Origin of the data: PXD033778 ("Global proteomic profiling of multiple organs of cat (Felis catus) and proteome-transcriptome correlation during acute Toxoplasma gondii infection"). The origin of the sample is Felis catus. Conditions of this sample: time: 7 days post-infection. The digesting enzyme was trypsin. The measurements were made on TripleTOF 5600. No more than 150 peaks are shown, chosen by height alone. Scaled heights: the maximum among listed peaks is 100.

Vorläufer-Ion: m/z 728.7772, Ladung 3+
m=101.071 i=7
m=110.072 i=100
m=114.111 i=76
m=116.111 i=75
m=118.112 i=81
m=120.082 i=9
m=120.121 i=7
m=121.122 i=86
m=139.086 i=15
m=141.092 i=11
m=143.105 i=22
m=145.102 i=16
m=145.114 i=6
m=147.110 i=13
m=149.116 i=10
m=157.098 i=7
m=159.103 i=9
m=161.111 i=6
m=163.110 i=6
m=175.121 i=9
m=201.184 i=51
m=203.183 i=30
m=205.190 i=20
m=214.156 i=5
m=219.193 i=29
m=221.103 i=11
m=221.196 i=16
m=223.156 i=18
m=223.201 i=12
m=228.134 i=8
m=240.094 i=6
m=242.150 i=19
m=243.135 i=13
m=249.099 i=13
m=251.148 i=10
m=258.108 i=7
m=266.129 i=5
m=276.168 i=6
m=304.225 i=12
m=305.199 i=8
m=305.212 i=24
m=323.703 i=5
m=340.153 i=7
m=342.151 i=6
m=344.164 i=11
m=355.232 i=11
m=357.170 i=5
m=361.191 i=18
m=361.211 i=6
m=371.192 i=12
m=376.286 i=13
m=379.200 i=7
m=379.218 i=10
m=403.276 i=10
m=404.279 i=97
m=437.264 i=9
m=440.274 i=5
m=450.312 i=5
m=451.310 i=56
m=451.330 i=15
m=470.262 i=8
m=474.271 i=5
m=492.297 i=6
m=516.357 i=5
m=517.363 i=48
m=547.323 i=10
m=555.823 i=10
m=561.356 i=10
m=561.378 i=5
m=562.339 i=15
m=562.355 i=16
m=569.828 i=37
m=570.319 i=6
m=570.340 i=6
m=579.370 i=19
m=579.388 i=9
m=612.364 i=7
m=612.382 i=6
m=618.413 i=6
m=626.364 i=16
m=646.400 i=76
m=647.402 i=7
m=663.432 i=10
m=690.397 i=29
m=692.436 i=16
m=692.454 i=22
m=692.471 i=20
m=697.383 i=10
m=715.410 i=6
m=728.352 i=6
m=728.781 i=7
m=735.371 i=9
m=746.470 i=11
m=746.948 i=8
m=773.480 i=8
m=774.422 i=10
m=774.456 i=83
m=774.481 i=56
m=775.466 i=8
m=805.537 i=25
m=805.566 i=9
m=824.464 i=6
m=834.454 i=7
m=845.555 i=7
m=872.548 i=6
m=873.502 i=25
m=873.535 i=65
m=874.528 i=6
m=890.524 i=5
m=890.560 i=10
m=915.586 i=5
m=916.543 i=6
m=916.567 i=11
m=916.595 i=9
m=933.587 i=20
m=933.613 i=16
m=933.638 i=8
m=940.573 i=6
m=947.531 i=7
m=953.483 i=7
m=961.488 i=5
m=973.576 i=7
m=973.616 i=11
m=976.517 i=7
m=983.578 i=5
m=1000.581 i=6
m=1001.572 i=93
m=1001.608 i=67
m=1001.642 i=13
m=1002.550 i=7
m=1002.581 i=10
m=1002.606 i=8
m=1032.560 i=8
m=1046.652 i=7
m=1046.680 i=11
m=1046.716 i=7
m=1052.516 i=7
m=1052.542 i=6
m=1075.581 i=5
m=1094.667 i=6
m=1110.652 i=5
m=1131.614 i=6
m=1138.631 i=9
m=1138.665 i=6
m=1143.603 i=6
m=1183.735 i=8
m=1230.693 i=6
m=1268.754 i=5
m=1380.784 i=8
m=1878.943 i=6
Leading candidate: [+304.2054]-VLEQVQHIQLLQK[+304.2054]
Estimated confidence: very strong, 99%
Close rivals: none close
Mods: an iTRAQ 8-plex tag on the N-terminus and an iTRAQ 8-plex tag on K13
Formula: C85[13C]14H170N26[15N]2O26
Mass error: -7.0 ppm
Backbone bonds with an ion: 12 of 12
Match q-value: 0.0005
Protein: Fibrinogen alpha chain (FGA, A0ABI7Z0H7)
Taxon: Felis catus
Neutral mass: 2183.310 Da
Fragment annotation: imm(H) 110.072; b1 404.279; reporter 121.122; b4 774.456; reporter 118.112; reporter 114.111; b3 646.400; reporter 116.111; b6 1001.608; b5 873.535; y1 451.310; b2 517.363; b7(2+) 569.828; b9(2+) 690.397; y4 805.537; cleaved tag 305.212; y3 692.454; int IQ 242.150; y2 579.370; y5 933.613; b8(2+) 626.364; y2-NH3 562.355; a1 376.286; int LEQ 371.192; y5-NH3 916.567; int IQL 355.232; y6 1046.680; a4 746.470; int HI 251.148; y4(2+) 403.276; b7 1138.631; b4 13C 775.466; int QV 228.134; y7 1183.735; b10(2+) 746.948; reporter 120.121; int EQ 258.108; b3 13C 647.402; imm(Q) 101.071; precursor(3+) 728.781; int EQ-H2O 240.094; a3 618.413; b6-H2O 983.578; a7 1110.652